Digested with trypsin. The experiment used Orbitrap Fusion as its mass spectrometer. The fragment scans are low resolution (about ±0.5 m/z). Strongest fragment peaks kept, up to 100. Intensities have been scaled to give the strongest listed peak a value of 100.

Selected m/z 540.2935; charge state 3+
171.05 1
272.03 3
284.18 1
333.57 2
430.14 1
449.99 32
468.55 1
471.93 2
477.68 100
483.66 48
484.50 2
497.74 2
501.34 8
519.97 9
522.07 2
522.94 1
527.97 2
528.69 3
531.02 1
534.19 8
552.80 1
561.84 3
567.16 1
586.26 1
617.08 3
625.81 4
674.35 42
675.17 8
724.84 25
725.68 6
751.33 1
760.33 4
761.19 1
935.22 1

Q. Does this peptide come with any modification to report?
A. Negative.

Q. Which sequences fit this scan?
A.
1. VATPQQAQEVHAAIR (0.99)

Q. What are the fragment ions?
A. 272.03 b3; 333.57 y6^2; 449.99 y12^3; 477.68 b9^2; 483.66 y13^3; 497.74 y9^2; 501.34 y14-18^3; 534.19 precursor-18^3; 561.84 y10^2; 625.81 y11^2; 674.35 y12^2; 724.84 y13^2; 760.33 y14^2